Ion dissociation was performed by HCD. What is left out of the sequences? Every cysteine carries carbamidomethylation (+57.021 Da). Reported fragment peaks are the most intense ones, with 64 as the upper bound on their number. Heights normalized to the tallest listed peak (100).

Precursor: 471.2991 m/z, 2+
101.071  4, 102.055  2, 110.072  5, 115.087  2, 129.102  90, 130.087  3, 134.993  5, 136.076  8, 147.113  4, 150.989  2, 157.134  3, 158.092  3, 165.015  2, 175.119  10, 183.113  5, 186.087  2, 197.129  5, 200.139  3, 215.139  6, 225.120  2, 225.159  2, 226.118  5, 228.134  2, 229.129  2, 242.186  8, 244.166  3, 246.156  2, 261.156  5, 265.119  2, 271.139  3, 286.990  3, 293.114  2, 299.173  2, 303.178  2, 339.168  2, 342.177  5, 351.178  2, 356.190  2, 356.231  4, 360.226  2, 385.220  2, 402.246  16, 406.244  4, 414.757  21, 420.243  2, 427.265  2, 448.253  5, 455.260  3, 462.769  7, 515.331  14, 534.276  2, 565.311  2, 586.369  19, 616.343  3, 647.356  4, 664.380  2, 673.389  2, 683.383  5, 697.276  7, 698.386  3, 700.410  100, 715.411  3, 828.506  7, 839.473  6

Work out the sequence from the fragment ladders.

The precursor's neutral mass is 940.584 Da, given m/z 471.2991 and charge 2+.

The y-ion series, read from the C-terminus, with a start of 19.018 (water plus a proton):
y1 175.119: +156.101 = R
y2 246.156: +71.037 = A
y(n) 402.246: +156.090 = a gap that may be R, or G + V (this step gives no order)
y(n) 515.331: +113.085 = L/I
y(n) 586.369: +71.038 = A
y(n) 700.410: +114.041 = N
y(n) 828.506: +128.096 = K
Step from the last y ion to MH+: 113.08 = L/I

b series, read from the N-terminus, starting from a proton (1.007):
b2 242.186: +241.179 = a gap that may be K + L/I (this step gives no order)
b3 356.231: +114.045 = N
b4 427.265: +71.034 = A

Sequence with mass gaps: LKNAL{156.090}AR. Read L as L or I.

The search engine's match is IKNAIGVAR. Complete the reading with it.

Gap 156.090 -> GV (156.090)
Calculated mass 940.582 Da; observed 940.584 Da.

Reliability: very high
Marked peaks:
y1-NH3 158.092
y1 175.119
internal-NA 186.087
b2-NH3 225.159
internal-GVA 228.134
y2-NH3 229.129
b2 242.186
y2 246.156
internal-NAI 299.173
internal-NAIG 356.190
b3 356.231
y4-NH3 385.220
y4 402.246
y8-NH3^2 406.244
y8^2 414.757
b4 427.265
y5 515.331
y6 586.369
y7-NH3 683.383
y7 700.410
y8 828.506